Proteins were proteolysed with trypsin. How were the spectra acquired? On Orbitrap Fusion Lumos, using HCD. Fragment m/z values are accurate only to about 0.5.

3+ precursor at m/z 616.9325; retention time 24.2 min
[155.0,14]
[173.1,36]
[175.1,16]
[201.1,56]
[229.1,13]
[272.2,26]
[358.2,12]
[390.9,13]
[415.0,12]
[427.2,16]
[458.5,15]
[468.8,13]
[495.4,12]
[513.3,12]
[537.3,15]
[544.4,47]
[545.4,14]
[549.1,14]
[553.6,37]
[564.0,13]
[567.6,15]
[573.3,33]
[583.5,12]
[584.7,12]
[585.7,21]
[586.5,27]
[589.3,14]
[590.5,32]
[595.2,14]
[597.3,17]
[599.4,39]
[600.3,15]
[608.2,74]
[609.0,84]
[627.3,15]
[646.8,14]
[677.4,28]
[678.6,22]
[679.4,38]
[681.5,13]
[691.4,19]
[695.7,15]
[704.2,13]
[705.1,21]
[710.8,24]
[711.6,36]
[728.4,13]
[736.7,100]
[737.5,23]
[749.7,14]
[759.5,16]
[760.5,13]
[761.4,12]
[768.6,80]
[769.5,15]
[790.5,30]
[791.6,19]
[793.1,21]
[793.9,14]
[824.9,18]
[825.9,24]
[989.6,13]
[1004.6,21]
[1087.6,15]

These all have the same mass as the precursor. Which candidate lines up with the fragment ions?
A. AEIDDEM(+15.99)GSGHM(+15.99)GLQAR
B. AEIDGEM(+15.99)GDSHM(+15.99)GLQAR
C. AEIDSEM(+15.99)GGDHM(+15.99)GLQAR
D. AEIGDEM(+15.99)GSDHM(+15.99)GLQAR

Choose B, AEIDGEM(+15.99)GDSHM(+15.99)GLQAR.

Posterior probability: 0.99
Fragment ions:
| m/z | ion |
|---|---|
| 768.6 | y14++ |
| 201.1 | b2 |
| 544.4 | y5 or y10++ |
| 173.1 | a2 |
| 710.8 | y13++ |
| 691.4 | y6 |
| 824.9 | y15++ |
| 597.3 | b6-H2O |
| 175.1 | y1 |
| 1087.6 | y10 |
| 458.5 | y8++ |
| 229.1 | y2-NH3 |
| 415.0 | y7++ |